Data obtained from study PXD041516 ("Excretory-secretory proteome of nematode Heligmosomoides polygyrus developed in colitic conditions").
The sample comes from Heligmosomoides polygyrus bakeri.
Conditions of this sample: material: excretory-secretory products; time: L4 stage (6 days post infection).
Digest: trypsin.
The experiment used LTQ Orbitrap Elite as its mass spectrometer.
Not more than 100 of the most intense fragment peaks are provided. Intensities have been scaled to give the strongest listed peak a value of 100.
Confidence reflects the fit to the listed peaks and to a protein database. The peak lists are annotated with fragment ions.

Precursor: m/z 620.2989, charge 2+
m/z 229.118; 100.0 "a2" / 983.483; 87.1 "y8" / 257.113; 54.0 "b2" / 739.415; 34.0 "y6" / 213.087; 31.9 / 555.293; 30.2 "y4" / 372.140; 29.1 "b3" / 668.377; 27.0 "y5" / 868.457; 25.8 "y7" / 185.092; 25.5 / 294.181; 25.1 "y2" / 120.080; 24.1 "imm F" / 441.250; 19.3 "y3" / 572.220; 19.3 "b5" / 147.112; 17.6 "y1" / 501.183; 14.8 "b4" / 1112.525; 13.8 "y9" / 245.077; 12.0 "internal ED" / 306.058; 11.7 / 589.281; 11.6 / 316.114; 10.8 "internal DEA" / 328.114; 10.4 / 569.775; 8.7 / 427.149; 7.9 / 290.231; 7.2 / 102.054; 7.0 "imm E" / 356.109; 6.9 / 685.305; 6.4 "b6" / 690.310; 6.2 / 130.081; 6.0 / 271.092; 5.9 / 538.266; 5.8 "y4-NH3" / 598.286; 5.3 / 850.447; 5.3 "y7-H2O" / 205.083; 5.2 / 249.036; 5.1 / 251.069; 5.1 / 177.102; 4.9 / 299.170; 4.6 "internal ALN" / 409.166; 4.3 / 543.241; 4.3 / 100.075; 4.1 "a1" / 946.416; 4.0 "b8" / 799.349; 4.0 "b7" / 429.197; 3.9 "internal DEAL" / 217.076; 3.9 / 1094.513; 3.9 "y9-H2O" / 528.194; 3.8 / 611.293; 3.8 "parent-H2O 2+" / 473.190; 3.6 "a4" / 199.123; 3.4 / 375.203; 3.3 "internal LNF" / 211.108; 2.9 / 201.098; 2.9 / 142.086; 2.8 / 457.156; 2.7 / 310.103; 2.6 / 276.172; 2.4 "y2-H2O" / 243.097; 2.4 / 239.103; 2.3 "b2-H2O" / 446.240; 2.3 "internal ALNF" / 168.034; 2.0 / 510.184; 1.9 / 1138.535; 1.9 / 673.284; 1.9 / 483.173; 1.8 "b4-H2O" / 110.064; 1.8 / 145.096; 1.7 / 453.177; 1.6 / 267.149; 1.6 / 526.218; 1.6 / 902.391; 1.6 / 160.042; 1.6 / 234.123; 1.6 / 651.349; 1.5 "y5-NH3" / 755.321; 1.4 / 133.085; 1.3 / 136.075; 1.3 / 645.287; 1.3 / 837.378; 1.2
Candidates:
- (+26)-TEDEALNFFK, 85%
- anything else, 15%
Calculated monoisotopic mass: 1238.5819 Da
Precursor error: +1.1 ppm
Share of listed intensity explained: 73%
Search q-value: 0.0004
Measured neutral mass: 1238.583 Da
Residues the ladder does not order: none